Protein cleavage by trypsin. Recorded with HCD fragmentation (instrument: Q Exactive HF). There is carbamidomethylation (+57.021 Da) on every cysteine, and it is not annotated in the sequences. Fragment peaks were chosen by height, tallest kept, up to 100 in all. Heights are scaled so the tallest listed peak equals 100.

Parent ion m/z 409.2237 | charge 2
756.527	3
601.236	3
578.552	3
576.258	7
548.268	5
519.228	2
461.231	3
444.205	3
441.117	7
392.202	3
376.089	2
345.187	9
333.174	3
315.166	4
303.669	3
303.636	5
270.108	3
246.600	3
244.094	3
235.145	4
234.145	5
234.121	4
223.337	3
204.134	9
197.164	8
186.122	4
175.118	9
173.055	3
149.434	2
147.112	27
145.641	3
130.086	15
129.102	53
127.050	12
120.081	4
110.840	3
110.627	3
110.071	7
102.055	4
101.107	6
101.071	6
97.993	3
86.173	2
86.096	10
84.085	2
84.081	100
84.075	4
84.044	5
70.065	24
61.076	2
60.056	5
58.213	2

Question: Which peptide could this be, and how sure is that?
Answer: KIDQEGK [98%]

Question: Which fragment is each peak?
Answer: E-H2O immonium at 84.044; K-NH3 immonium at 84.081; L/I immonium at 86.096; Q immonium at 101.071; a1 at 101.107; E immonium at 102.055; y1-H2O at 129.102; y1-NH3 at 130.086; y1 at 147.112; y2-H2O at 186.122; y2 at 204.134; y3-H2O at 315.166; y3 at 333.174; y4-NH3 at 444.205; y4 at 461.231; y5 at 576.258

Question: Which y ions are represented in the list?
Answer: y1, y2, y3, y4 and y5.